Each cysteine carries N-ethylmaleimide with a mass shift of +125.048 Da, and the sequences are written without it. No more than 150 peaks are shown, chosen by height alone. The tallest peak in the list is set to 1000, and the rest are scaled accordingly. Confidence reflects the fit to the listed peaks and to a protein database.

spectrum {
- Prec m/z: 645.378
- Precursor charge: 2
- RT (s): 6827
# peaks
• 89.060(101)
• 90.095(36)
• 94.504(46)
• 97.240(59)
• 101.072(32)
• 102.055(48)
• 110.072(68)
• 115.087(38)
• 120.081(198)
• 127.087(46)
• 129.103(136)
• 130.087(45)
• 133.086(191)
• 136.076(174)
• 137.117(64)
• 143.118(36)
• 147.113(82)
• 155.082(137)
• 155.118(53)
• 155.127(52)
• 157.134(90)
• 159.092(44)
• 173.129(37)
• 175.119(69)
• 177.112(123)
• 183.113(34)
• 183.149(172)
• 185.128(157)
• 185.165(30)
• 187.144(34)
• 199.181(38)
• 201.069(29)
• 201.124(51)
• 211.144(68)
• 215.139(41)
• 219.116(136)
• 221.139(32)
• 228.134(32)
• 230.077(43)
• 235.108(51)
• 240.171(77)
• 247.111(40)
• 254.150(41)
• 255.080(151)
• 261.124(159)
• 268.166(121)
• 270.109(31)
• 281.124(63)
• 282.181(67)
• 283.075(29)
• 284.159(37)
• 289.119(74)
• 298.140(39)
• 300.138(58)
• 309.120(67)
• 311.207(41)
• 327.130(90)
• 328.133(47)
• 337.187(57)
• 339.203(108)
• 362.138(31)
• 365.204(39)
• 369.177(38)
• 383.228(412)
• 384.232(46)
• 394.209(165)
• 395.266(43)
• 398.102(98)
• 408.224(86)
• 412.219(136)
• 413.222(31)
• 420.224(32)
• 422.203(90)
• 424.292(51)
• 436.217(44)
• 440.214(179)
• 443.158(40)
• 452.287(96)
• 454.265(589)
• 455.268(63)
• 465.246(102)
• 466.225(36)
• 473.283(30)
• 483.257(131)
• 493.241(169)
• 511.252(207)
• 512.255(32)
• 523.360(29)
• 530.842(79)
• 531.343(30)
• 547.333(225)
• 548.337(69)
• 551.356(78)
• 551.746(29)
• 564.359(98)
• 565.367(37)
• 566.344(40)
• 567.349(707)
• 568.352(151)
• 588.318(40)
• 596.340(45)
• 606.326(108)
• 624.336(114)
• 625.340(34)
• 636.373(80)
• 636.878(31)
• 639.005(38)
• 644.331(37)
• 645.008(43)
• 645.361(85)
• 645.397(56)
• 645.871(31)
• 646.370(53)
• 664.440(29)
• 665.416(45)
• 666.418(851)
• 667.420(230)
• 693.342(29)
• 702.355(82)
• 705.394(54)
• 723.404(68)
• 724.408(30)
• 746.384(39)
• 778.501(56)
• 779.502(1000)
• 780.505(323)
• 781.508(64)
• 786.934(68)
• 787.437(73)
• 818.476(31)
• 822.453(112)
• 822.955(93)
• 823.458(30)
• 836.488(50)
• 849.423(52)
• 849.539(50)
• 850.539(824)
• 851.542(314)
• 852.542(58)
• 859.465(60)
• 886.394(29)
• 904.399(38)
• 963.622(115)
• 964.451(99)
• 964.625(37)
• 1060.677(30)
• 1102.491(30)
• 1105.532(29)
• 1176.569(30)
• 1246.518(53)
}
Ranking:
1) GDGPIALVLAPTR(+10) [99%]
Share of listed intensity explained: 58%
Cleavages seen: 9 of 12
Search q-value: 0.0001
Measured neutral mass: 1288.741 Da
Residues whose order the peaks leave open: G1-G3, P11-T12
Ion assignments: 185.128 y1, 383.228 y3, 454.265 y4, 567.349 y5, 666.418 y6, 779.502 y7, 850.539 y8, 963.622 y9, 1060.677 y10, 530.842 y10(2+), 230.077 b3, 327.130 b4, 440.214 b5, 511.252 b6, 624.336 b7, 723.404 b8, 836.488 b9, 268.166 y2-18, 309.120 b4-18, 422.203 b5-18, 493.241 b6-18, 606.326 b7-18, 705.394 b8-18, 818.476 b9-18, 412.219 a5, 483.257 a6, 596.340 a7, 636.373 prec-18(2+), 127.087 int. GP-28, 155.082 int. GP, 183.149 int. PI-28, 211.144 int. PI, 270.109 int. DGP, 282.181 int. PIA, 339.203 int. GPIA, 395.266 int. PIAL, 384.232 y3 iso1, 413.222 a5 iso1, 455.268 y4 iso1, 512.255 b6 iso1, 531.343 y10(2+) iso1, 568.352 y5 iso1, 625.340 b7 iso1, 636.878 prec-18(2+) iso1, 667.420 y6 iso1, 724.408 b8 iso1, 780.505 y7 iso1, 781.508 y7 iso2, 851.542 y8 iso1, 852.542 y8 iso2, 964.625 y9 iso1

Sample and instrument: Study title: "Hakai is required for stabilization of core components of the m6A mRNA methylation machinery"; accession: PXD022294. Sample origin: Drosophila melanogaster. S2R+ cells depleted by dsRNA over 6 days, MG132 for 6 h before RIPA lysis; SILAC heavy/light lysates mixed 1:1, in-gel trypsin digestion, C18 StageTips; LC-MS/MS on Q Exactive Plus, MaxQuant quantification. Sample details: strain: S2R+; material: cells; silac mix: Hakai knockdown (heavy) vs lacZ control knockdown (light), forward. For digestion, trypsin was used. Fragmentation by HCD; spectra measured on Q Exactive Plus.